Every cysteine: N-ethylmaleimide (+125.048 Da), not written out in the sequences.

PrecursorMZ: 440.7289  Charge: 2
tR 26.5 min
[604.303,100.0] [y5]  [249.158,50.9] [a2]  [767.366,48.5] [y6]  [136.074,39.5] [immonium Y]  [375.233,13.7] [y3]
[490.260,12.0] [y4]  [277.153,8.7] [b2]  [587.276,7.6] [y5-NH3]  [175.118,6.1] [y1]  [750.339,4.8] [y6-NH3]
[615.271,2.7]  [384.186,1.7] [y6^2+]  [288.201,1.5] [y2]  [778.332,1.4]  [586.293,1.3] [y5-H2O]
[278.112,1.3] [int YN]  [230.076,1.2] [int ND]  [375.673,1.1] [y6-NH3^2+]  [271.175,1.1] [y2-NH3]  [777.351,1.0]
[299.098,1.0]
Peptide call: LYNDSIR
ID confidence: firm
Mass error: -2.0 ppm | Intensity explained: 98% | Backbone bonds with an ion: 6 of 6 | Residues whose order the peaks leave open: none

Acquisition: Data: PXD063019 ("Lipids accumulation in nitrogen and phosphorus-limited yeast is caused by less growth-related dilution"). Species in the dataset: Yarrowia lipolytica and Rhodotorula toruloides. Cryomilled cells lysed in SDS, reduced, NEM-alkylated, methanol-chloroform precipitated, UPS2 spiked, LysC/trypsin digested, medium-pH reverse-phase fractionated into 24 fractions; label-free DDA on nLC-1200 with Orbitrap Fusion Lumos, 90-min gradient. Sample details: strain: IFO0880; material: cells; method: label-free data-dependent acquisition, Orbitrap Fusion Lumos. Proteins were digested with trypsin. The experiment used HCD for fragmentation.